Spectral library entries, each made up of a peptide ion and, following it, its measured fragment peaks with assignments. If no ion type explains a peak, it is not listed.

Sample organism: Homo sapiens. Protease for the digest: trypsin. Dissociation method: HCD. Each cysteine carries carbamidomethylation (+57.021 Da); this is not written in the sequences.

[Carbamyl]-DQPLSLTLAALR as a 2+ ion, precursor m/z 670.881
159.041 5 b1
175.118 18 y1
287.098 21 b2
288.202 5 y2
298.176 7 int. PLS
359.239 6 y3
384.150 7 b3
430.278 7 y4
527.834 29 y10++
566.261 5 b5-H2O
582.854 7 y11-H2O++
644.406 40 y6
757.486 38 y7
844.525 72 y8
957.615 19 y9
1054.659 100 y10
Match confidence: 0.99

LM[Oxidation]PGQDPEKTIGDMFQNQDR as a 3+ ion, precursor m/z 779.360
101.072 26 imm Q
102.055 19 imm E
120.081 80 imm F
175.119 89 y1
197.129 33 b2-CH4SO
261.127 34 b2
283.140 40 int. PGQ
301.116 12 int. GQD
355.198 26 int. PEK
398.167 100 int. PGQD
532.246 25 y4
660.307 20 y5
807.371 33 y6
839.896 20 y14++
938.415 58 y7
1038.476 29 y18++
1053.442 12 y8
1110.463 79 y9
1223.552 29 y10
1324.600 37 y11
Match confidence: 0.99